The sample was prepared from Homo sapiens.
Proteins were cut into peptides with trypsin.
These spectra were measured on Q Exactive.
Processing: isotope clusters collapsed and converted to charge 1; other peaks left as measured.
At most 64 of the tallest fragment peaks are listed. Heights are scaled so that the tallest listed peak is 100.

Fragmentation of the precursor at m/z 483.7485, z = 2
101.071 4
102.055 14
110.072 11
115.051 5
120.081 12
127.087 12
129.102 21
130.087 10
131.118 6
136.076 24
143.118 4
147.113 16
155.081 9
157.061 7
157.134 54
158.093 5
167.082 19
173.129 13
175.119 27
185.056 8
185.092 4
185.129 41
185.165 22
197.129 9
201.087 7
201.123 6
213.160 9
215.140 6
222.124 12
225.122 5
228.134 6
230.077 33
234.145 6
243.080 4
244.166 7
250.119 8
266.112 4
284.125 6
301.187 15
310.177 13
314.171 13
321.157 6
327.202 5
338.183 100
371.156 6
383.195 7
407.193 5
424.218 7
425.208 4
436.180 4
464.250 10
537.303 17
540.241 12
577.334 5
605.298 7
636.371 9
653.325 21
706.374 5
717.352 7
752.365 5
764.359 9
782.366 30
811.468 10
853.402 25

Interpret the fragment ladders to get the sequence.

Precursor m/z 483.7485 at 2+ works out to 965.482 Da neutral mass.

Series: y; read from: C-terminus; start: water plus a proton (19.018):
y1 175.119: +156.101 = R
y2 338.183: +163.064 = Y
y4 540.241: +202.058 = a gap that could be A + M, or D + S
y5 653.325: +113.084 = L/I
y6 782.366: +129.041 = E
y7 853.402: +71.036 = A
Final y -> MH+: 113.09 = L/I

b-ion ladder, read starting at the N-terminus, from a single proton (1.007):
b2 185.129: +184.122 = a gap that could be A + L/I
b3 314.171: +129.042 = E

The steps fix LAEL(202.058 Da)YR, where a mass stands for residues that they leave open. Mass does not tell L from I, so L stands for either.

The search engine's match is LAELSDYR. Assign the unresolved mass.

SD accounts for the 202.058 gap (calc. 202.059).
Total: 965.482 Da calculated, 965.482 Da from the precursor.

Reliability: 0.99
Matched peaks: 338.183: y(2), 157.134: a(2), 185.129: b(2), 782.366: y(6), 175.119: y(1), 853.402: y(7), 136.076: imm(Y), 653.325: y(5), 102.055: imm(E), 173.129: int(LS-CO), 314.171: b(3), 540.241: y(4), 764.359: y(6)-H2O, 201.087: int(AE), 321.157: y(2)-NH3, 201.123: int(LS), 158.093: y(1)-NH3, 436.180: y(3)-NH3